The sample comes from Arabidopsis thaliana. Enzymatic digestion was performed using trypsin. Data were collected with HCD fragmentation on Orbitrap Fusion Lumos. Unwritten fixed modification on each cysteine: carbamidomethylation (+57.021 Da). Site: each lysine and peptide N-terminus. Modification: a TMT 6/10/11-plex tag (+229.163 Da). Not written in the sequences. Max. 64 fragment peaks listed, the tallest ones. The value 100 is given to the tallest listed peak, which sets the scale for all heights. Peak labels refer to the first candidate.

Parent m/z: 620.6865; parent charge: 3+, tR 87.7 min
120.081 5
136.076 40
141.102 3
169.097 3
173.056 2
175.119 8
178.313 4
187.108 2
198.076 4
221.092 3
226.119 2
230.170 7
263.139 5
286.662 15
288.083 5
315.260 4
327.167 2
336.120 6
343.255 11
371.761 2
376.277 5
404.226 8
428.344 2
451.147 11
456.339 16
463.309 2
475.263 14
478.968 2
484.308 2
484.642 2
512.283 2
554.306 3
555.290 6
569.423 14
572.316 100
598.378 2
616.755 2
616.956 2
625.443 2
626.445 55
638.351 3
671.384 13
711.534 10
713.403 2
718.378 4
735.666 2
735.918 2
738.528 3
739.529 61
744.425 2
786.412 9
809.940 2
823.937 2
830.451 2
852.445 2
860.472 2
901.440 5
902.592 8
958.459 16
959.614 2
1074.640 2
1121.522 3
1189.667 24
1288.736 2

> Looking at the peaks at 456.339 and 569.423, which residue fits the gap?
Taking the difference yields 113.084, in agreement with leucine or isoleucine (L/I), residue mass 113.084.

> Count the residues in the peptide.
Residues: 16.

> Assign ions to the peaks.
175.12 -> y1 +R | 404.23 -> y4 +GTA | 475.26 -> y5 +A | 572.32 -> y6 +P | 286.66 -> y6(2+) | 671.38 -> y7 +V | 786.41 -> y8 +D | 901.44 -> y9 +D | 958.46 -> y10 +G | 1121.52 -> y11 +Y | 343.26 -> b1 +I | 456.34 -> b2 +I | 569.42 -> b3 +I | 626.45 -> b4 +G | 739.53 -> b5 +L | 902.59 -> b6 +Y | 959.61 -> b7 +G | 1074.64 -> b8 +D | 1189.67 -> b9 +D | 1288.74 -> b10 +V | 554.31 -> y6-H2O | 555.29 -> y6-NH3 | 315.26 -> a1 | 428.34 -> a2 | 711.53 -> a5 | 141.10 -> internal PA-CO | 169.10 -> internal PA | 173.06 -> internal GD | 221.09 -> internal YG | 226.12 -> internal PAG | 288.08 -> internal GDD | 327.17 -> internal PAGT | 336.12 -> internal YGD | 451.15 -> internal YGDD | 136.08 -> Imm-Y | 230.17 -> tag ion

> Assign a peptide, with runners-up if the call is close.
IIIGLYGDDVPAGTAR
Estimated confidence: 99%

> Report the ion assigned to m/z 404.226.
Identity of m/z 404.226: y4 - the last 4 residues (GTAR), charge 1+.